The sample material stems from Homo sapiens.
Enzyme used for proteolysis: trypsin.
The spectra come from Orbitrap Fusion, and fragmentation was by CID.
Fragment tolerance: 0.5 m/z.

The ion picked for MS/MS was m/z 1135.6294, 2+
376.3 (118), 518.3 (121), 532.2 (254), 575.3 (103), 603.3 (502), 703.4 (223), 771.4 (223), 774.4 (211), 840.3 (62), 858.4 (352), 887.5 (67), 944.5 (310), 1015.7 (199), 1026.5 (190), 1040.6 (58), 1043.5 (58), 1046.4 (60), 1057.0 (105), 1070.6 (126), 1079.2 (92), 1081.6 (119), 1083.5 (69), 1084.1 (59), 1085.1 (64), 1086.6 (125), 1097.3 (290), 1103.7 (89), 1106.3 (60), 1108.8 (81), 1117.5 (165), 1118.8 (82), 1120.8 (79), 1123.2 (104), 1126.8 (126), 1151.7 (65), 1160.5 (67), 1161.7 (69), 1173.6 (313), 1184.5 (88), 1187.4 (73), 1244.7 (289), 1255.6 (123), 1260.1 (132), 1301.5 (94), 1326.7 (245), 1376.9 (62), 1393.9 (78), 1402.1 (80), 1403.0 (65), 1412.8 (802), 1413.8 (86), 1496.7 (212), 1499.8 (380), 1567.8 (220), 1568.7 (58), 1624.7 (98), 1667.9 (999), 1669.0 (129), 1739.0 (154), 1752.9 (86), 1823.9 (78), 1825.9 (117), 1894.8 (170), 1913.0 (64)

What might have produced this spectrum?
(tmt)-QSSAPASPAASAAGLAGQAAK(tmt)
How sure: near certain
Also possible: nothing close

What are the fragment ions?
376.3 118 y1
518.3 121 y3
532.2 254 b3
575.3 103 a4
603.3 502 b4
703.4 223 y5
771.4 223 b6
774.4 211 y6
840.3 62 b7-H2O
858.4 352 b7
887.5 67 y7
944.5 310 y8
1015.7 199 y9
1026.5 190 b9
1040.6 58 ?
1043.5 58 ?
1046.4 60 ?
1057.0 105 ?
1070.6 126 ?
1079.2 92 ?
1081.6 119 ?
1083.5 69 ?
1084.1 59 ?
1085.1 64 ?
1086.6 125 y10
1097.3 290 ?
1103.7 89 ?
1106.3 60 ?
1108.8 81 ?
1117.5 165 ?
1118.8 82 ?
1120.8 79 ?
1123.2 104 ?
1126.8 126 p-H2O^2+
1151.7 65 ?
1160.5 67 ?
1161.7 69 ?
1173.6 313 y11
1184.5 88 b11
1187.4 73 ?
1244.7 289 y12
1255.6 123 b12
1260.1 132 ?
1301.5 94 ?
1326.7 245 b13
1376.9 62 ?
1393.9 78 ?
1402.1 80 ?
1403.0 65 ?
1412.8 802 y14
1413.8 86 y14 M+1
1496.7 212 b15
1499.8 380 y15
1567.8 220 b16
1568.7 58 b16 M+1
1624.7 98 b17
1667.9 999 y17
1669.0 129 y17 M+1
1739.0 154 y18
1752.9 86 b18
1823.9 78 b19
1825.9 117 y19
1894.8 170 b20
1913.0 64 y20

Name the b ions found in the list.
b3, b4, b6, b7, b9, b11, b12, b13, b15, b16, b17, b18, b19 and b20.

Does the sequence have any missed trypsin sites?
None.